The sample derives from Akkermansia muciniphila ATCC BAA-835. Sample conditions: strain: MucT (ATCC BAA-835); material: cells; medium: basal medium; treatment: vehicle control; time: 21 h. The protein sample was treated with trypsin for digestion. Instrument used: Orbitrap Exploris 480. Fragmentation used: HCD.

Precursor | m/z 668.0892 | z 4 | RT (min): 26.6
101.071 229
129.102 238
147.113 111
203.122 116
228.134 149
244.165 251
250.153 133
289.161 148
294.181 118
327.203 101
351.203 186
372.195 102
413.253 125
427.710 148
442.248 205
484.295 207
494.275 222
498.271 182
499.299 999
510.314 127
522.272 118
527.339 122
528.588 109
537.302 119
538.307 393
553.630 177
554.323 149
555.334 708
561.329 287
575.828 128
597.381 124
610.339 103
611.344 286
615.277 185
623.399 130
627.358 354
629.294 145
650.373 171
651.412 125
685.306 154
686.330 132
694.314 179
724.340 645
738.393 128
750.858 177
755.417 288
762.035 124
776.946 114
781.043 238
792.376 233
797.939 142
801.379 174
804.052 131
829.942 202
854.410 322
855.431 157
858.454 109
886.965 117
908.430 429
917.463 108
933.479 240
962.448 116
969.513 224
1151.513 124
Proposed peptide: RKDDNPQPGEYSLTVDVQQPLGGR
Estimated probability: 0.90
Other contenders: none
Mods: none
Formula: C113H181N35O40
Monoisotopic mass: 2668.3205 Da
Precursor mass error: +2.7 ppm
Bonds covered: 11 of 23
Neutral mass: 2668.328 Da
Residues the ladder does not order: R1-N5, P6-Q7, P8-S12, P20-L21, G22-R24
Ions assigned: 101.071 (imm Q); 228.134 (internal LGG); 250.153 (y5²⁺); 289.161 (y3); 427.710 (b7²⁺); 499.299 (y5); 627.358 (y6); 629.294 (b5); 685.306 (b12-H2O²⁺); 694.314 (b12²⁺); 738.393 (y7-NH3); 750.858 (b13²⁺); 755.417 (y7); 792.376 (b14-H2O²⁺); 801.379 (b14²⁺); 854.410 (b7); 908.430 (b16²⁺); 969.513 (y9)